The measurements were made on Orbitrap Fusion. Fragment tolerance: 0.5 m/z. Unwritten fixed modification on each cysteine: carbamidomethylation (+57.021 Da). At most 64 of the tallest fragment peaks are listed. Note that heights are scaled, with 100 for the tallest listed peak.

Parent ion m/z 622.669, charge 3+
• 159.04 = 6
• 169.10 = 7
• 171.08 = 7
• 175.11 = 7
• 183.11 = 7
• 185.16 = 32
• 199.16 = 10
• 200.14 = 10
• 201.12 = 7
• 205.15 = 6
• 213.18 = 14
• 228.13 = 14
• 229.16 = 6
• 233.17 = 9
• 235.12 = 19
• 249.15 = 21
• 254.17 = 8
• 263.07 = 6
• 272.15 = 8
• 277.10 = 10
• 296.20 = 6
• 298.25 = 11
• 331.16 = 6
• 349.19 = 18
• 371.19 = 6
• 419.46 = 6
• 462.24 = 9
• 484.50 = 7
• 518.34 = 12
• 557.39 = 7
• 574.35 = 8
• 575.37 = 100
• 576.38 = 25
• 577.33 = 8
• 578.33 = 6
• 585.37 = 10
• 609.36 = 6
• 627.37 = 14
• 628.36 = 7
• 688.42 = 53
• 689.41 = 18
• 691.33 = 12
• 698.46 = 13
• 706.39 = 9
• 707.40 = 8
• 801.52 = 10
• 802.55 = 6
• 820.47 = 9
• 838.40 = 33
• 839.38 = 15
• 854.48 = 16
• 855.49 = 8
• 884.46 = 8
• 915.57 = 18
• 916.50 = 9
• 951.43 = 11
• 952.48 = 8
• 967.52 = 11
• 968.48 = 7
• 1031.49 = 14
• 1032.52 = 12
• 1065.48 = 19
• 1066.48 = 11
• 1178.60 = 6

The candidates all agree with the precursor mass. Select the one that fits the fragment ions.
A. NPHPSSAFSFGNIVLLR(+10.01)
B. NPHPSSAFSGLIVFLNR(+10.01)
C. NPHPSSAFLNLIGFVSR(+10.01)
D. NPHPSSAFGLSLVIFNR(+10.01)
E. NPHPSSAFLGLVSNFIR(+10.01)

Answer: C
Ion matches (b and y): 7 for A, 7 for B, 16 for C, 6 for D and 9 for E.

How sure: confident, 99%
Peak identities: 185.16 [y1 +R(+10.01)], 272.15 [y2 +S], 371.19 [y3 +V], 518.34 [y4 +F], 575.37 [y5 +G], 688.42 [y6 +I], 801.52 [y7 +L], 915.57 [y8 +N], 349.19 [b3 +NPH], 175.11 [b3 2+], 691.33 [b7], 838.40 [b8 +F], 951.43 [b9 +L], 1065.48 [b10 +N], 1178.60 [b11 +L], 254.17 [y2-H2O], 557.39 [y5-H2O], 331.16 [b3-H2O], 576.38 [y5 isotope], 689.41 [y6 isotope], 802.55 [y7 isotope], 839.38 [b8 isotope], 916.50 [y8 isotope], 952.48 [b9 isotope], 1066.48 [b10 isotope]